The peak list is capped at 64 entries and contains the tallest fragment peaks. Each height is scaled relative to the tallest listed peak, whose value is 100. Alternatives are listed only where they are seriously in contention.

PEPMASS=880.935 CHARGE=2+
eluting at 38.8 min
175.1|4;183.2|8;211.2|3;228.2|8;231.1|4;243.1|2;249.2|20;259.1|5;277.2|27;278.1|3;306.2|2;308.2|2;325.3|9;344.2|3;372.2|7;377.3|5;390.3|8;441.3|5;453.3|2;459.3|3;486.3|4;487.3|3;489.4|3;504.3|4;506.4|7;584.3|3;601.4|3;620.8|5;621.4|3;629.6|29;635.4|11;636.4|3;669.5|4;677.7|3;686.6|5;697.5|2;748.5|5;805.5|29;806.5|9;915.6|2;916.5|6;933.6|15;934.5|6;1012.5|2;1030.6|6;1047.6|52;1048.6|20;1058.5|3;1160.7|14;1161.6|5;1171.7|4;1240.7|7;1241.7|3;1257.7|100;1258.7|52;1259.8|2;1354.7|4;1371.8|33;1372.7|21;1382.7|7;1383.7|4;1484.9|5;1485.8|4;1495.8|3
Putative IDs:
1) EFINPINQGIEEAMR 0.99
Modifications: none
Elemental formula: C76H121N21O25S
Monoisotopic mass: 1759.8563 Da
Precursor neutral mass: 1759.855 Da
Residues the ladder does not order: E1-F2
Fragment matches:
175.1|4 [y1];183.2|8 [?];211.2|3 [?];228.2|8 [?];231.1|4 [?];243.1|2 [?];249.2|20 [a2];259.1|5 [b2-H2O];277.2|27 [b2];278.1|3 [?];306.2|2 [y2];308.2|2 [?];325.3|9 [?];344.2|3 [?];372.2|7 [b3-H2O];377.3|5 [y3];390.3|8 [b3];441.3|5 [?];453.3|2 [?];459.3|3 [?];486.3|4 [b4-H2O];487.3|3 [?];489.4|3 [y4-NH3];504.3|4 [b4];506.4|7 [y4];584.3|3 [b5-NH3];601.4|3 [b5];620.8|5 [?];621.4|3 [?];629.6|29 [y11^2];635.4|11 [y5];636.4|3 [y5+i];669.5|4 [?];677.7|3 [?];686.6|5 [?];697.5|2 [b6-NH3];748.5|5 [y6];805.5|29 [y7];806.5|9 [y7+i];915.6|2 [y8-H2O];916.5|6 [y8-NH3];933.6|15 [y8];934.5|6 [y8+i];1012.5|2 [?];1030.6|6 [y9-NH3];1047.6|52 [y9];1048.6|20 [y9+i];1058.5|3 [?];1160.7|14 [y10];1161.6|5 [y10+i];1171.7|4 [?];1240.7|7 [y11-NH3];1241.7|3 [y11-NH3+i];1257.7|100 [y11];1258.7|52 [y11+i];1259.8|2 [?];1354.7|4 [y12-NH3];1371.8|33 [y12];1372.7|21 [y12+i];1382.7|7 [?];1383.7|4 [?];1484.9|5 [y13];1485.8|4 [y13+i];1495.8|3 [?]

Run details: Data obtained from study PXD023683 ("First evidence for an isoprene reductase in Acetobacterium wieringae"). The sample: organism: enrichment culture (Acetobacterium wieringae and Comamonas sp.); material: cells; medium: H2/bicarbonate minimal medium; treatment: isoprene; time: 10 days. Enzyme used for proteolysis: trypsin. Which instrument and fragmentation? Orbitrap Fusion Lumos and HCD. Fragment tolerance: 0.5 m/z.